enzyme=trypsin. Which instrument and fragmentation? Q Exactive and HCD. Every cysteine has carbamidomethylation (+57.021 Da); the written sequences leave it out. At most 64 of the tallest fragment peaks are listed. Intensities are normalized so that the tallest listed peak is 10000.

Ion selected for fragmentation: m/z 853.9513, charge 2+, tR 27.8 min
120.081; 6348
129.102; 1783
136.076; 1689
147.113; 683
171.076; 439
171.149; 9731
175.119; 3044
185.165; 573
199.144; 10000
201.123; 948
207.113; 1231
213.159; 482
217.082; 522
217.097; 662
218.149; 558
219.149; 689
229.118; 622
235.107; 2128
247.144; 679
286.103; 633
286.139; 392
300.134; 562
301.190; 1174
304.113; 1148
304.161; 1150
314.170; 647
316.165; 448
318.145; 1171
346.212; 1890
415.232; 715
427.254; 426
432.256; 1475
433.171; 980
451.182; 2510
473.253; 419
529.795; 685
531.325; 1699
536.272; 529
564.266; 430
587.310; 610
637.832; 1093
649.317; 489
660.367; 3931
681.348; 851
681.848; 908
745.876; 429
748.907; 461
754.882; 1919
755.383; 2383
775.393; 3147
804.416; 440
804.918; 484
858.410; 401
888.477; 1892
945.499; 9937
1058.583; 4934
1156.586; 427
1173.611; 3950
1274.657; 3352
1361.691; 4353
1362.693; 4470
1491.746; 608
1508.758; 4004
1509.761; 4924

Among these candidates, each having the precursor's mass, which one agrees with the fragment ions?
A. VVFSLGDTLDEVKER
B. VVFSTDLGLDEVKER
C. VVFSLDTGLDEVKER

Pick B, VVFSTDLGLDEVKER. Number of matched b and y ions: 16 for A, 23 for B and 18 for C.

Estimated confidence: 99%
Fragment ions: 175.12: y(1); 304.16: y(2); 432.26: y(3); 531.33: y(4); 660.37: y(5); 775.39: y(6); 888.48: y(7); 945.50: y(8); 473.25: y(8)^2; 1058.58: y(9); 529.80: y(9)^2; 1173.61: y(10); 587.31: y(10)^2; 1274.66: y(11); 637.83: y(11)^2; 1361.69: y(12); 681.35: y(12)^2; 1508.76: y(13); 754.88: y(13)^2; 804.42: y(14)^2; 199.14: b(2); 346.21: b(3); 649.32: b(6); 1156.59: y(10)-NH3; 745.88: y(13)-H2O^2; 415.23: b(4)-H2O; 171.15: a(2); 201.12: int DL-CO; 207.11: int FS-CO; 217.08: int TD; 217.10: int FS-H2O; 219.15: int VF-CO; 229.12: int DL; 235.11: int FS; 247.14: int VF; 286.10: int STD-H2O; 286.14: int DLG; 304.11: int STD; 451.18: int FSTD; 120.08: imm(F); 681.85: y(12)^2 isotope; 755.38: y(13)^2 isotope; 804.92: y(14)^2 isotope; 1362.69: y(12) isotope; 1509.76: y(13) isotope